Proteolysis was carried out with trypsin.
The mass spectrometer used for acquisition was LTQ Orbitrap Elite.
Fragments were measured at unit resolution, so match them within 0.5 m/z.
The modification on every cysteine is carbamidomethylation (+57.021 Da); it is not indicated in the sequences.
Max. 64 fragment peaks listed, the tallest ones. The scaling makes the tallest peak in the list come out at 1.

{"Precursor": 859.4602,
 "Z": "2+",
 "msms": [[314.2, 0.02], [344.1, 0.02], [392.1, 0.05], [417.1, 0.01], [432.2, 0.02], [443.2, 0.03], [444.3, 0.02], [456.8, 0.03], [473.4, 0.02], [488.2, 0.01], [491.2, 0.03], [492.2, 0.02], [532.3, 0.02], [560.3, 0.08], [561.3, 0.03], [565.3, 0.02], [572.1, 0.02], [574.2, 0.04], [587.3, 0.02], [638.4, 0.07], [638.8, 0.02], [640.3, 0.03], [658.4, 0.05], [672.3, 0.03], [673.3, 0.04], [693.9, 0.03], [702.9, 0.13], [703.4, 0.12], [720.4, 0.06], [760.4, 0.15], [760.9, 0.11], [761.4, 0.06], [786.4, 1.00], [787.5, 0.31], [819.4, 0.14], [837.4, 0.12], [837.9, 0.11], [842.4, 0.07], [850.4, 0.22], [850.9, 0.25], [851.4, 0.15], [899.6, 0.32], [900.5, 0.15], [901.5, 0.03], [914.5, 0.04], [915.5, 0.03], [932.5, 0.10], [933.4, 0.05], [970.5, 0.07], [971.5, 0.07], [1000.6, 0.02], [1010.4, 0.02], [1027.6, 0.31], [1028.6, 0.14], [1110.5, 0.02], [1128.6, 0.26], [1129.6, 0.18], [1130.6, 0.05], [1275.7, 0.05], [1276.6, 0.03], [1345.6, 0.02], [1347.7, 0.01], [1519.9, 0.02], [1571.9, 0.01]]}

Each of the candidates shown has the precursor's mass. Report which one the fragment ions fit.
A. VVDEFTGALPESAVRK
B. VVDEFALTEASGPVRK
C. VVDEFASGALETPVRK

A, peptide VVDEFTGALPESAVRK.

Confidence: very high, 99%
Ion assignments: y7 786.4; y8 899.6; y10 1027.6; y7+i 787.5; y11 1128.6; parent-H2O²⁺ 850.4; y11+i 1129.6; y14²⁺ 760.4; y8+i 900.5; y10+i 1028.6; b8 819.4; y13²⁺ 702.9; b9 932.5; y5 560.3; y9 970.5; y12²⁺ 638.4; a7 720.4; y12 1275.7; b9+i 933.4; b6-H2O 673.3; b9-H2O 914.5; b4 443.2; y12+i 1276.6; y6-NH3 672.3; y13-H2O²⁺ 693.9; y5+i 561.3; b3 314.2; b5-H2O 572.1; y4 473.4; b15 1571.9